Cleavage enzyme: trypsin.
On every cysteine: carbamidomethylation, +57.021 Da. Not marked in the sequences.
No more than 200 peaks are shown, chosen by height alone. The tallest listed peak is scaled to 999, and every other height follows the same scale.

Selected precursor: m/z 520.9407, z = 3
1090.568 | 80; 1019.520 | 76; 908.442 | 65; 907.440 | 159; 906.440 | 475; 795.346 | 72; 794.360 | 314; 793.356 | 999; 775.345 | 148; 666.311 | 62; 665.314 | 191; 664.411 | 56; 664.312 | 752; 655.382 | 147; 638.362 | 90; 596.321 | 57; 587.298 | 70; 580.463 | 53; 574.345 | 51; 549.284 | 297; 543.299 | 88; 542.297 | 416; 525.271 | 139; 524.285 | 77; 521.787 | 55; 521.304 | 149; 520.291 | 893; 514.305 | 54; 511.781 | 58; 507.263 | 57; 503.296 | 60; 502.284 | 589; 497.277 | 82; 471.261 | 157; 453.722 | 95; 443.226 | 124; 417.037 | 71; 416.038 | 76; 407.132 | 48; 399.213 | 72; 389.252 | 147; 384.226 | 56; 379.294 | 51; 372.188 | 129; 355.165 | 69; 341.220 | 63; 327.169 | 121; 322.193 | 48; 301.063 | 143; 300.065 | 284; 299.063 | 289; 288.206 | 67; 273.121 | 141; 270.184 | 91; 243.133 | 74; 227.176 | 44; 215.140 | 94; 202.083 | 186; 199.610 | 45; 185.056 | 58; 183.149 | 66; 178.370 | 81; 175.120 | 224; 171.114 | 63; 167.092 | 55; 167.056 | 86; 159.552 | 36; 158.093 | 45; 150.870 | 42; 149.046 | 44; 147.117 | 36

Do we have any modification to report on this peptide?
No reportable modification.

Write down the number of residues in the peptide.
Residues: 14.

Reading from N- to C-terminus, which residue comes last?
Arginine (R).

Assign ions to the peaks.
175.120 y1, 288.206 y2, 389.252 y3, 549.284 y4, 664.312 y5, 793.356 y6, 906.440 y7, 453.722 y7++, 1019.520 y8, 1090.568 y9, 202.083 b2, 273.121 b3, 372.188 b4, 471.261 b5, 542.297 b6, 655.382 b7, 158.093 y1-NH3, 775.345 y6-H2O, 185.056 b2-NH3, 355.165 b4-NH3, 524.285 b6-H2O, 525.271 b6-NH3, 638.362 b7-NH3, 514.305 a6, 171.114 internal AV, 215.140 internal TI, 227.176 internal IL, 243.133 internal LE, 270.184 internal AVV, 341.220 internal AVVA, 384.226 internal NAVV, 543.299 b6 isotope, 665.314 y5 isotope, 794.360 y6 isotope, 907.440 y7 isotope, 908.442 y7 2nd isotope

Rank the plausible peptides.
SNAVVAILEDCTIR
Match confidence: firm, 99%